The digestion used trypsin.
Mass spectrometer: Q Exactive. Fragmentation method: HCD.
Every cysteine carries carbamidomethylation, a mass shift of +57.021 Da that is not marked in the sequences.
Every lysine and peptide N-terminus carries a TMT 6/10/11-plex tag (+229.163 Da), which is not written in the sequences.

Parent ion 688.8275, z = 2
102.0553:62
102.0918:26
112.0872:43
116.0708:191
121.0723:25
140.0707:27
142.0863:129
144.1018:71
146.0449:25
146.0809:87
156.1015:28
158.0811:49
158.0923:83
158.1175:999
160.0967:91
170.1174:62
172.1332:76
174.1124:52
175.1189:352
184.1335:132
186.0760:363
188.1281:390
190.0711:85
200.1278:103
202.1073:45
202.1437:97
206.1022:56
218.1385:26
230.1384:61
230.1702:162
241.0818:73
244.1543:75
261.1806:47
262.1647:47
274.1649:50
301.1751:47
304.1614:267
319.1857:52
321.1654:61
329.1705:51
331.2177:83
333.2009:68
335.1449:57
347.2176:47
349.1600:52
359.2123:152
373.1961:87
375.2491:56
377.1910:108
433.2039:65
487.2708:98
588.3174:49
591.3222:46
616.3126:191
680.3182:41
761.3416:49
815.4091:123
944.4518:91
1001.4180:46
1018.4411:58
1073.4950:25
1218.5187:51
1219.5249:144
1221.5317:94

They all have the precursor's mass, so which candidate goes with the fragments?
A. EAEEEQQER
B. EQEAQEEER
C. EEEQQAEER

B
Number of matched b and y ions: 5 for A, 11 for B and 7 for C.

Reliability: near certain
Peak assignments:
175.1189: y(1)
304.1614: y(2)
433.2039: y(3)
761.3416: y(6)
1018.4411: y(8)
359.2123: b(1)
487.2708: b(2)
616.3126: b(3)
815.4091: b(5)
944.4518: b(6)
1073.4950: b(7)
158.0923: y(1)-NH3
1001.4180: y(8)-NH3
331.2177: a(1)
588.3174: a(3)
680.3182: precursor-NH3++
102.0553: imm(E)
112.0872: imm(R-NH3)
230.1702: intact tag